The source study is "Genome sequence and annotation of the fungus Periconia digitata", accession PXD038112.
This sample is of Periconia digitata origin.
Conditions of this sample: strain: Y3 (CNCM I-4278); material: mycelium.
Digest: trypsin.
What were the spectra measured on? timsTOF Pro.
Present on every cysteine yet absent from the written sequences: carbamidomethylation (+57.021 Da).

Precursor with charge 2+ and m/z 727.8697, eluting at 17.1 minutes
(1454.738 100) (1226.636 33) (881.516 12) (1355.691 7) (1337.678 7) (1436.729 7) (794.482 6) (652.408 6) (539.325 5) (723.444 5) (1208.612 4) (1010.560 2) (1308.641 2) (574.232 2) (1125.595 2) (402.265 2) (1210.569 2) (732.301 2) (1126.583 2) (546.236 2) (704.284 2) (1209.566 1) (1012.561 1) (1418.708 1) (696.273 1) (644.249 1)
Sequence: VETDESAALHGVVK
Posterior probability: 99%
Other contenders: none in contention
Calculated monoisotopic mass: 1453.7413 Da
Precursor error: -11.3 ppm
Explained intensity: 93%
Bond coverage: 12 of 13
Protein: NAD(P)-binding protein (PDIGIT_LOCUS10752, A0A9W4XMQ5)
Protein positions: 189-202
Order taken from the database: G11-V12
Fragment assignments: 402.265 y4, 539.325 y5, 546.236 a5, 574.232 b5, 652.408 y6, 723.444 y7, 732.301 b7, 794.482 y8, 881.516 y9, 1010.560 y10, 1125.595 y11, 1208.612 y12-H2O, 1209.566 b12, 1226.636 y12, 1308.641 b13, 1337.678 y13-H2O, 1355.691 y13, 1454.738 parent